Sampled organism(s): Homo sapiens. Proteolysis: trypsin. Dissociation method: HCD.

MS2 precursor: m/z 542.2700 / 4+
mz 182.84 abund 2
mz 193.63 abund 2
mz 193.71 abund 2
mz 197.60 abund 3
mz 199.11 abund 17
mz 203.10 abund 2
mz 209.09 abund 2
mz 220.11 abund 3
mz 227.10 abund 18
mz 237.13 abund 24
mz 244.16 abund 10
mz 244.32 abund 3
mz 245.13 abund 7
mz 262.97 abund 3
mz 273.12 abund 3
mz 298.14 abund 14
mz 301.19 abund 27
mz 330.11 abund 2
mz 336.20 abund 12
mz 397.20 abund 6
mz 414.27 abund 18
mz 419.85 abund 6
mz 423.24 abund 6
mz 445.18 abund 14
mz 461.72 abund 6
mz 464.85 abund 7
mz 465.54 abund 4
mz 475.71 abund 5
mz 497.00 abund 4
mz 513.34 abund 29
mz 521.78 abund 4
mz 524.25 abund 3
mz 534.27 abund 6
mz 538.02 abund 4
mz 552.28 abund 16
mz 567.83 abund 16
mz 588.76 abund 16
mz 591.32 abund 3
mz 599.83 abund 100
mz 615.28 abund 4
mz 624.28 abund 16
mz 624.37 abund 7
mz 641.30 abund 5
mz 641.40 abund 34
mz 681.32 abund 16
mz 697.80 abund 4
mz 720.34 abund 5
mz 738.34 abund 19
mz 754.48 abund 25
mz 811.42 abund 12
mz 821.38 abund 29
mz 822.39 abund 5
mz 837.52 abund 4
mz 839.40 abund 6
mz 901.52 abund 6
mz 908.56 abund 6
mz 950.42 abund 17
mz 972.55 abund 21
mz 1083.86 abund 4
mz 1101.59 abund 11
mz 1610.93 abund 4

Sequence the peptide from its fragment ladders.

Neutral precursor mass: 2165.051 Da, from m/z 542.2700 at charge 4+.

y series (read from the C-terminus; start 19.018, water plus a proton):
y2 244.16: +225.14 = possibly K + P
y3 301.19: +57.03 = G
y4 414.27: +113.08 = L/I
y5 513.34: +99.07 = V
y6 641.40: +128.06 = Q
y7 754.48: +113.08 = L/I
y8 901.52: +147.04 = M(+15.99)
y9 972.55: +71.03 = A
y10 1101.59: +129.04 = E
Interval from the last y ion to the full peptide (MH+): 1064.47 = residues not identified by this step

Reading from the N-terminal end, the b series starts at a proton (1.007):
b2 237.13: +236.12 = possibly H + V
b3 336.20: +99.07 = V
b4 423.24: +87.04 = S
b5 552.28: +129.04 = E
b6 681.32: +129.04 = E
b7 738.34: +57.02 = G
b8 839.40: +101.06 = T

b 839.40 plus y 1101.59 differs from the neutral mass plus two protons by 226.08 = possibly E + P

So far the sequence reads (236.12 Da)VSEEGT(226.08 Da)EAM[+15.9949]LQVLG(225.14 Da), with masses in place of the unread parts. Read L as L or I.

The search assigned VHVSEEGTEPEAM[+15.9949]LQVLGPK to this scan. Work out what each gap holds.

236.12 = VH (calculated 236.127)
226.08 = EP (calculated 226.095)
225.14 = PK (calculated 225.148)
Peptide mass: 2165.067 Da (calculated).

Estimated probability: 0.90
Annotation: 199.11 [internal EP-CO], 209.09 [internal EP-H2O], 227.10 [internal EP], 237.13 [b2], 244.16 [y2], 298.14 [internal PEA], 301.19 [y3], 336.20 [b3], 414.27 [y4], 423.24 [b4], 445.18 [internal PEAM[+15.9949]], 475.71 [b9-H2O++], 513.34 [y5], 534.27 [b5-H2O], 538.02 [prec-NH3++++], 552.28 [b5], 567.83 [y11-CH4SO++], 588.76 [b11-H2O++], 591.32 [y11-NH3++], 599.83 [y11++], 624.28 [b12-H2O++], 624.37 [y6-NH3], 641.40 [y6], 681.32 [b6], 697.80 [b13-H2O++], 720.34 [b7-H2O], 738.34 [b7], 754.48 [y7], 821.38 [b8-H2O], 837.52 [y8-CH4SO], 839.40 [b8], 901.52 [y8], 908.56 [y9-CH4SO], 950.42 [b9-H2O], 972.55 [y9], 1101.59 [y10]